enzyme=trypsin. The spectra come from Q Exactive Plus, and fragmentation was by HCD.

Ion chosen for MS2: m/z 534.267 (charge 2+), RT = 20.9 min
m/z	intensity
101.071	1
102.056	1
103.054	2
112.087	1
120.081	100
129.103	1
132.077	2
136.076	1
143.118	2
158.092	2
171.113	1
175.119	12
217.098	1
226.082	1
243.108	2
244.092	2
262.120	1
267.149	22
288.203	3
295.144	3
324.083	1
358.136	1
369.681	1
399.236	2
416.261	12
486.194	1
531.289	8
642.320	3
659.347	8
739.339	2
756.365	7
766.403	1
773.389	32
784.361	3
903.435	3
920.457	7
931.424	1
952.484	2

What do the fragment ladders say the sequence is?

The precursor sits at m/z 534.267 with charge 2+, so the neutral mass is 1066.519 Da.

Starting from water plus a proton (19.018), the y series reads from the C-terminus:
y1 175.119: +156.101 = R
y2 288.203: +113.084 = L/I
y3 416.261: +128.058 = Q
y4 531.289: +115.028 = D
y5 659.347: +128.058 = Q
y6 773.389: +114.042 = N
y7 920.457: +147.068 = F
Whole peptide (MH+) minus the last y ion: 147.07 = F

Spectrum assigned to FFNQDQIR (calc. 1066.520 Da). These steps cannot tell L from I.

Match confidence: 99%
Peak assignments:
ion	m/z
y1	175.119
y2	288.203
y3	416.261
y4	531.289
y5	659.347
y6	773.389
y7	920.457
b2	295.144
y1-NH3	158.092
y3-NH3	399.236
y5-NH3	642.320
y6-NH3	756.365
y7-NH3	903.435
a2	267.149
internal NQ	243.108
internal QD	244.092
internal FN	262.120
internal NQD	358.136
internal NQDQ	486.194
imm. Q	101.071
imm. R-NH3	112.087
imm. F	120.081